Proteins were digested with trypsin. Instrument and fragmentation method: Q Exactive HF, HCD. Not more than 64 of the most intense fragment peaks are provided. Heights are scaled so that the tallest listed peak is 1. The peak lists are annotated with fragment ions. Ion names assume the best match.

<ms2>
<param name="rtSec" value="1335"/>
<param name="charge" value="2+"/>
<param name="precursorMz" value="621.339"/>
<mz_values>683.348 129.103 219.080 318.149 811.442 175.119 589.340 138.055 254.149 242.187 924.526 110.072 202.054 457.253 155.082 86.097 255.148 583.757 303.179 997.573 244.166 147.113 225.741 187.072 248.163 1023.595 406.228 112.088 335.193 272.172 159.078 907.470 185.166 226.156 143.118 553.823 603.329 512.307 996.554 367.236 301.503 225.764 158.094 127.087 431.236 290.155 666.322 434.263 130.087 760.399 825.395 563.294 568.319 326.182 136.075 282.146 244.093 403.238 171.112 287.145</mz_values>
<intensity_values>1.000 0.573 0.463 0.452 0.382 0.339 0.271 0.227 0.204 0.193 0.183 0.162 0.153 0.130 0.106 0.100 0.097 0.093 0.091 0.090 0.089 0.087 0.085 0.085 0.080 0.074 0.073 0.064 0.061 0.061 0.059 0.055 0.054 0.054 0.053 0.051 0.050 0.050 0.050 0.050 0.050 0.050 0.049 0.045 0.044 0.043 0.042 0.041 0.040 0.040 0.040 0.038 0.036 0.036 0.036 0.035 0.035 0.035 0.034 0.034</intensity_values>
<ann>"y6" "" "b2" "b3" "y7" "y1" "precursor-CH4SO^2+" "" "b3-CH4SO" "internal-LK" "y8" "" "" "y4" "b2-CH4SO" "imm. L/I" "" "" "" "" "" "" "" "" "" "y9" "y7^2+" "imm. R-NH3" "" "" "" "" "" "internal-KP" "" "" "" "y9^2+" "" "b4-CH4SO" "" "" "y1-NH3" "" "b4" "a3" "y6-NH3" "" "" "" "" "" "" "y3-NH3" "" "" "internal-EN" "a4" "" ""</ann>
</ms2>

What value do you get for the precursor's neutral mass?
1240.663 Da, calculated as (m/z − 1.00728) × 2.

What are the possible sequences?
AM[Oxidation]VLKPENPAR (98%)

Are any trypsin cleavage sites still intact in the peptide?
No.

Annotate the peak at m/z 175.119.
At m/z 175.119: y1, corresponding to the last residue (R), charge 1+.